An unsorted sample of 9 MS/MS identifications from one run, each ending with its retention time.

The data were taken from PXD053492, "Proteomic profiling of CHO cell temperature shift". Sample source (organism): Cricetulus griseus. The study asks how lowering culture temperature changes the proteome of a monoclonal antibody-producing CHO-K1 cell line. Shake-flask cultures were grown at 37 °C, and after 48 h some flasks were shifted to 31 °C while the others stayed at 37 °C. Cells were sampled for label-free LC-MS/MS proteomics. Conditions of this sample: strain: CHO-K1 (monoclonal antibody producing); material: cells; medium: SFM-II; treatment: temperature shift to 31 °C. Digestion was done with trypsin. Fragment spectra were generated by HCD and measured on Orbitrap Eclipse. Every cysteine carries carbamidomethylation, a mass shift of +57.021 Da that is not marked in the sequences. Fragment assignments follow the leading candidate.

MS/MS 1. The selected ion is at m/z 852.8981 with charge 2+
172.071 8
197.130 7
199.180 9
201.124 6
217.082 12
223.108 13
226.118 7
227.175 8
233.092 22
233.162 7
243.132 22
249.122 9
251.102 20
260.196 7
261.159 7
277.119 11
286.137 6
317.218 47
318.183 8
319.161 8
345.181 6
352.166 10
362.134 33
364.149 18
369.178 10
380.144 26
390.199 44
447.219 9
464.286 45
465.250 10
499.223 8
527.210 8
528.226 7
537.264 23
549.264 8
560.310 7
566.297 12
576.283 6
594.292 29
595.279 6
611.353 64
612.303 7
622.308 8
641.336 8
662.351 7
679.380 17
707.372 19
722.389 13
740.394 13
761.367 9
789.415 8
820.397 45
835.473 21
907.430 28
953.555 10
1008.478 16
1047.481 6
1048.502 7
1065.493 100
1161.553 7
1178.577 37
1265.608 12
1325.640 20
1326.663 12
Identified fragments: y3 +GDK (319.161); y4 +A (390.199); y5 +F (537.264); y7 +PW (820.397); y8 +S (907.430); y9 +T (1008.478); y10 +G (1065.493); y11 +L (1178.577); y12 +F (1325.640); b2 +YS (251.102); b3 +E (380.144); b4 +F (527.210); y10-H2O (1047.481); y11-NH3 (1161.553); b2-H2O (233.092); b3-H2O (362.134); a2 (223.108); internal SE (217.082); internal FL-CO (233.162); internal EF-CO (249.122); internal FL (261.159); internal EF (277.119); internal TSP (286.137); internal FLG (318.183); internal SEF (364.149)
Sequence: YSEFLGTSPWFAGDK (99%)
Eluted at 105.1 min

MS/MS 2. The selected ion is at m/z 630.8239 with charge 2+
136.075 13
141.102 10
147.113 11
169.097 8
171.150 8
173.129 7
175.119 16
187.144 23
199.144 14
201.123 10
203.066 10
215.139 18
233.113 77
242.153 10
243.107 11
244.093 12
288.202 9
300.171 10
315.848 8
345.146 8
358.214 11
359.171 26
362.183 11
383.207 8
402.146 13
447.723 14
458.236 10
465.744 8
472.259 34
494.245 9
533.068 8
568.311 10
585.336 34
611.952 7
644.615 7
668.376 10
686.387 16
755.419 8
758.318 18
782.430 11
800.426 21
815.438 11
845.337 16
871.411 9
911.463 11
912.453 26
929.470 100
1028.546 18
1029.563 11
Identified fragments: y2 +VD (233.113); b3 +NPF (359.171); b4 +L (472.259); b5 +I (585.336); b6 +T (686.387); b7 +N (800.426); b8 +E (929.470); b9 +V (1028.546); b5-NH3 (568.311); b6-H2O (668.376); b8-H2O (911.463); b8-NH3 (912.453); internal VV-CO (171.150); internal IT-CO (187.144); internal VV (199.144); internal IT (215.139); internal NE (244.093); internal PFL (358.214)
Sequence: NPFLITNEVVD (98%)
Eluted at 109.7 min

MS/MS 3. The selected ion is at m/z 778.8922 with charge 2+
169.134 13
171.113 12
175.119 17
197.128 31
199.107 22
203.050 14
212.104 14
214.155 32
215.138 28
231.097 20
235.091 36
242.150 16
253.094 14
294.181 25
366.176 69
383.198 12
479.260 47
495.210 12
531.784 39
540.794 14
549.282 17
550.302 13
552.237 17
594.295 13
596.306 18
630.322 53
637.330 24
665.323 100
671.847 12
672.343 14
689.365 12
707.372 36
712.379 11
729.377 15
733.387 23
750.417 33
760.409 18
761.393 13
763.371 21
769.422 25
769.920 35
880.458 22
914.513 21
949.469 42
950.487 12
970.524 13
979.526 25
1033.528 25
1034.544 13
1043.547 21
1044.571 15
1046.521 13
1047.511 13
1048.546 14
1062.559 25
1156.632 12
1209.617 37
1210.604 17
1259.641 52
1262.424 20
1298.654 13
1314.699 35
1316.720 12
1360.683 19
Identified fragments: y2 +TD (235.091); b7 (733.387); b8 +F (880.458); b9 +V (979.526); b10²⁺ +T (540.794); b11 +E (1209.617); b13²⁺ +IT (712.379); b10-H2O (1062.559); b10-H2O²⁺ (531.784); b11-H2O²⁺ (596.306)
Sequence: SASYKPVFVTEITD (99%)
Eluted at 86.3 min

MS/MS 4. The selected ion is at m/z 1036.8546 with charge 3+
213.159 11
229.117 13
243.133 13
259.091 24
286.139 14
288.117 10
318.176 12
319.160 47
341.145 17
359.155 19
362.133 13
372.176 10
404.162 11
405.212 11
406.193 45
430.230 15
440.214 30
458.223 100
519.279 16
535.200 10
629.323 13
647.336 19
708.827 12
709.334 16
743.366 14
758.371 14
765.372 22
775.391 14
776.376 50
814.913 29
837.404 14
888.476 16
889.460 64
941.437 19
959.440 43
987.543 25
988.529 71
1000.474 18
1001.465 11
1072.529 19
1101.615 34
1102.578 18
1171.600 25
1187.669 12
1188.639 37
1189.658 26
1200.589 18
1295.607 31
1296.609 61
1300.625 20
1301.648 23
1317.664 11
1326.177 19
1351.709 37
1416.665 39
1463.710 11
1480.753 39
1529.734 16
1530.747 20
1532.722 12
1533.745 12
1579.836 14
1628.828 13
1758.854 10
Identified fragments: y3 +N(deam)GK (319.160); y4 +S (406.193); y5 +L (519.279); y6 +Q (647.336); y7 +E (776.376); y8 +I (889.460); y9 +V (988.529); y10 +I (1101.615); y11 +S (1188.639); y12 +Y (1351.709); y13 +E (1480.753); y14 +V (1579.836); y24²⁺ (1326.177); b3 +VGE (286.139); b5 +TA (458.223); b9 (837.404); b10 +Y (1000.474); b12 +TV (1200.589); b13 +T (1301.648); b14 +D (1416.665); b15 +L (1529.734); b16 +V (1628.828); y6-H2O (629.323); y7-H2O (758.371); y13-NH3 (1463.710); y24-NH3²⁺ (1317.664); b5-H2O (440.214); a5 (430.230); internal LV (213.159); internal DL (229.117); internal IE (243.133); internal GET (288.117); internal GETA (359.155); b15 M+1 (1530.747)
Sequence: VGETAPPNAYTVTDLVEYSIVIEQLSN(deam)GK (90%)
Eluted at 137.9 min

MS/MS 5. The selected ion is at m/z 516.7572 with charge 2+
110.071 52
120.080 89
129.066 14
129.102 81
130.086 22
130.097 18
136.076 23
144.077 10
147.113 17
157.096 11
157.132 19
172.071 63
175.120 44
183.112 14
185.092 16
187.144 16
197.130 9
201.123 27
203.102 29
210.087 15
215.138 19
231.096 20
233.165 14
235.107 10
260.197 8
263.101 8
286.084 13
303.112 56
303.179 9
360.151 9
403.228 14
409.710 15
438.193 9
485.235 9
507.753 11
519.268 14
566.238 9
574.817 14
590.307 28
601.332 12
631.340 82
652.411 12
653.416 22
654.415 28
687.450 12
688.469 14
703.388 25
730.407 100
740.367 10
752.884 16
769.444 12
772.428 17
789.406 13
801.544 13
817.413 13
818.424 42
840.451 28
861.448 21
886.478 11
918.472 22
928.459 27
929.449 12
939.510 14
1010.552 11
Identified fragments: y1 +R (175.120); y3 +LD (403.228); y5 +DL (631.340); y6 +V (730.407); y7 +M (861.448); y8 +G (918.472); b2 +NG (172.071); b3 +M (303.112); b3-NH3 (286.084); a2 (144.077); parent-H2O²⁺ (507.753)
Sequence: NGMVDLLDR (99%)
Eluted at 79.5 min

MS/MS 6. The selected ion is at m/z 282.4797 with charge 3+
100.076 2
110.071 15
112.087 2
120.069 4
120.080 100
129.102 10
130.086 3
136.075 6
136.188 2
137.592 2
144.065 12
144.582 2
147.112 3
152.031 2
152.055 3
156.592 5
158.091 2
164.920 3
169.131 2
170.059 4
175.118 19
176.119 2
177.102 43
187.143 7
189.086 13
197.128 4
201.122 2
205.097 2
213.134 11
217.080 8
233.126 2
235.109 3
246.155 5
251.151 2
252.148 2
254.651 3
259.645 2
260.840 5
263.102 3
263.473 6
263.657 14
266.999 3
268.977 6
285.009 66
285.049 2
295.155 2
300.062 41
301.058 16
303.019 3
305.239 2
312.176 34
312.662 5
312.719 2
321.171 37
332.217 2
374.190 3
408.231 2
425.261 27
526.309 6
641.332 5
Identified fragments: y1 +R (175.118); y2 +H (312.176); y2²⁺ (156.592); y3 +L (425.261); y3²⁺ (213.134); y4 +T (526.309); y4²⁺ (263.657); y5 +D (641.332); y5²⁺ (321.171); y6³⁺ +F (263.473); b2 +GF (205.097); y1-NH3 (158.091); y2-NH3 (295.155); y3-NH3 (408.231); y4-H2O²⁺ (254.651); y5-NH3²⁺ (312.662); a2 (177.102); internal DT-CO (189.086); internal DT (217.080); internal FD-CO (235.109); internal LH (251.151); internal FD (263.102); imm. H (110.071); imm. R-NH3 (112.087); imm. F (120.080); y1 M+1 (176.119)
Sequence: GFDTLHR (98%)
Eluted at 31.8 min

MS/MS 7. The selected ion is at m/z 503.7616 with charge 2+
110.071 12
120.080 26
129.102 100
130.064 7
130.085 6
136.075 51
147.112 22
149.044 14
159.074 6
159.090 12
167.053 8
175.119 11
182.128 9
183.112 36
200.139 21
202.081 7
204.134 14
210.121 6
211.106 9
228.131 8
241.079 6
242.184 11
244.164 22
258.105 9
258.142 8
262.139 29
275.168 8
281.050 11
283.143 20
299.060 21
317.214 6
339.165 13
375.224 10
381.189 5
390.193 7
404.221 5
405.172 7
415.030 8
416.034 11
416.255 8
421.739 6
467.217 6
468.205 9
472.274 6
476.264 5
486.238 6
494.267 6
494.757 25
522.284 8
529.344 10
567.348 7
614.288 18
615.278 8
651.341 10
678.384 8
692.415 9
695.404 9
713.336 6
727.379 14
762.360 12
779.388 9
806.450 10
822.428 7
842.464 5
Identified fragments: y2 +KD (262.139); y3 +L (375.224); y4 +F (522.284); y5 +E (651.341); y6 +Q (779.388); y6²⁺ (390.193); b2 +QV (228.131); y6-NH3 (762.360); y6-H2O²⁺ (381.189); b2-H2O (210.121); b2-NH3 (211.106); b3-NH3 (339.165); b4-H2O (467.217); b4-NH3 (468.205); b5-H2O (614.288); b5-NH3 (615.278); b6-H2O (727.379); a2 (200.139); parent-H2O²⁺ (494.757); internal QEF (405.172); imm. F (120.080)
Sequence: QVQEFLKD (99%)
Eluted at 52.9 min

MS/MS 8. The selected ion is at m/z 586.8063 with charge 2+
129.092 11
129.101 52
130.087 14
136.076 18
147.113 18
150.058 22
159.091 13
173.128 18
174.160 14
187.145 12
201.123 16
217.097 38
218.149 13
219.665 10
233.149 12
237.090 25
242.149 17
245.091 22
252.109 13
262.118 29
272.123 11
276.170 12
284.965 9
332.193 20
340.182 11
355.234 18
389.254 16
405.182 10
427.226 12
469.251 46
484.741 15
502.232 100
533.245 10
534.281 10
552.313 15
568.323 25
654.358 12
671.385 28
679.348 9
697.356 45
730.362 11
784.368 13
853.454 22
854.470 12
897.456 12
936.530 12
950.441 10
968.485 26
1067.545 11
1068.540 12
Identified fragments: y1 +M (150.058); y2 +S (237.090); y4 +PA (405.182); y5 +P (502.232); y8 +PGQ (784.368); y9 +L (897.456); b2 +FK (276.170); b3 +L (389.254); b6 +PGQ (671.385); b9 +PPA (936.530); b6-NH3 (654.358)
Sequence: FKLPGQPPASM (99%)
Eluted at 75.9 min

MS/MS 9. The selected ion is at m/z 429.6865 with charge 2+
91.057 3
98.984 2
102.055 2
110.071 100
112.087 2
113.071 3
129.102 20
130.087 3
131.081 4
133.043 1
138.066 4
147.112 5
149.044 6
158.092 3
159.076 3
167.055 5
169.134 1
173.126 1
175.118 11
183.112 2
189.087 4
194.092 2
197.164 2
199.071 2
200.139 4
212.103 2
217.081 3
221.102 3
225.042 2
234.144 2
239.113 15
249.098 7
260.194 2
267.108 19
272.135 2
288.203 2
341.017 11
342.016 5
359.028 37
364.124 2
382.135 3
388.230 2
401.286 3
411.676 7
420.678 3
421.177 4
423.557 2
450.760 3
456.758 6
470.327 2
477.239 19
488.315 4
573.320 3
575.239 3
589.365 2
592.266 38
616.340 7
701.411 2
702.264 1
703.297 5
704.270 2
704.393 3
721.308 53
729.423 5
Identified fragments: y1 +R (175.118); y4 +STN (477.239); y5 +D (592.266); y6 +E (721.308); b2 +HE (267.108); b3 +D (382.135); y1-NH3 (158.092); y2-NH3 (272.135); y5-NH3 (575.239); y6-H2O (703.297); b2-H2O (249.098); b3-H2O (364.124); a2 (239.113); parent-H2O²⁺ (420.678); parent-NH3²⁺ (421.177); internal ST (189.087); imm. E (102.055); imm. H (110.071); imm. R-NH3 (112.087)
Sequence: HEDSTNR (95%)
Eluted at 24.6 min